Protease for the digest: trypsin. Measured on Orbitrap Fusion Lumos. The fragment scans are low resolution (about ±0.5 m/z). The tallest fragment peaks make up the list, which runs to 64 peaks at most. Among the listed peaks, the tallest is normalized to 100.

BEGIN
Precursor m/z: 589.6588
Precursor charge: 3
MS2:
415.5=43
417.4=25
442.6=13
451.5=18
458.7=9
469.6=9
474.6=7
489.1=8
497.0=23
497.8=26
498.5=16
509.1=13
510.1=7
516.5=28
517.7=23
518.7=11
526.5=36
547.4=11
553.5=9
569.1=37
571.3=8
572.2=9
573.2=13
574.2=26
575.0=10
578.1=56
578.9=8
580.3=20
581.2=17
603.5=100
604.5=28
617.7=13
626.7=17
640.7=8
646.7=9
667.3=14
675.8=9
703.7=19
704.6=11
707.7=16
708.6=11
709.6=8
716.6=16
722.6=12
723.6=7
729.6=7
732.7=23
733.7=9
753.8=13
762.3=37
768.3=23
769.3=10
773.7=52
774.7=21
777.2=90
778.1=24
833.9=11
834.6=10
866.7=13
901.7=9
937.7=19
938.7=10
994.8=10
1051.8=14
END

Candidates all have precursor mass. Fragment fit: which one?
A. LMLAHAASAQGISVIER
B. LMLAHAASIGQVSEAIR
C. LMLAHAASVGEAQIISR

Answer: A
Series b and y, matched ions: 17 for A, 6 for B and 4 for C.

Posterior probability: 0.99
Peak identities:
| m/z | ion |
|---|---|
| 603.5 | y5 |
| 773.7 | y7 |
| 762.3 | y15^2+ |
| 526.5 | b11^2+ |
| 604.5 | y5 isotope |
| 516.5 | y4 |
| 497.8 | b10^2+ |
| 417.4 | y3 |
| 732.7 | b15^2+ |
| 774.7 | y7 isotope |
| 451.5 | y8^2+ |
| 626.7 | b13^2+ |
| 716.6 | y6 |
| 1051.8 | b11 |
| 866.7 | b9 |
| 994.8 | b10 |
| 901.7 | y8 |
| 489.1 | b10-18^2+ |